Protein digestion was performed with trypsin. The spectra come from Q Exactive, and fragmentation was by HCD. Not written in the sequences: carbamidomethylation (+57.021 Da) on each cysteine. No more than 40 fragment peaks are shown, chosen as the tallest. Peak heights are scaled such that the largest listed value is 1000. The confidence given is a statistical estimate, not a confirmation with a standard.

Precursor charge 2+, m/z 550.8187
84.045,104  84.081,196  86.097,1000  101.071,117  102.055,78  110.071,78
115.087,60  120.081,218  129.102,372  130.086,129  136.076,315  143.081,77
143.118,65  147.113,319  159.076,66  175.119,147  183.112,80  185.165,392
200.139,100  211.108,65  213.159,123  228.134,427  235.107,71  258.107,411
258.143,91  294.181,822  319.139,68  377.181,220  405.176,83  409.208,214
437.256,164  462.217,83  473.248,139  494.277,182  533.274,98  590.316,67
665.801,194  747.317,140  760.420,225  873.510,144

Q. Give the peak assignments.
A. 84.045 is imm. E-18, 84.081 is imm. K-17, 86.097 is imm. L/I, 102.055 is imm. E, 129.102 is y1-18, 130.086 is y1-17, 147.113 is y1, 200.139 is a2, 211.108 is b2-17, 228.134 is b2, 258.143 is y2-18, 437.256 is y8^2+, 462.217 is y4, 494.277 is y9^2+, 590.316 is y5, 760.420 is y7, 873.510 is y8

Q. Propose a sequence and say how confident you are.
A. LNLGLKGEEK, 99%

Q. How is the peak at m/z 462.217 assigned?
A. The peak at m/z 462.217 is assigned to y4, which represents the last 4 residues (GEEK), charge 1+.

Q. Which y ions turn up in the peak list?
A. y1, y4, y5, y7, y8 and y9.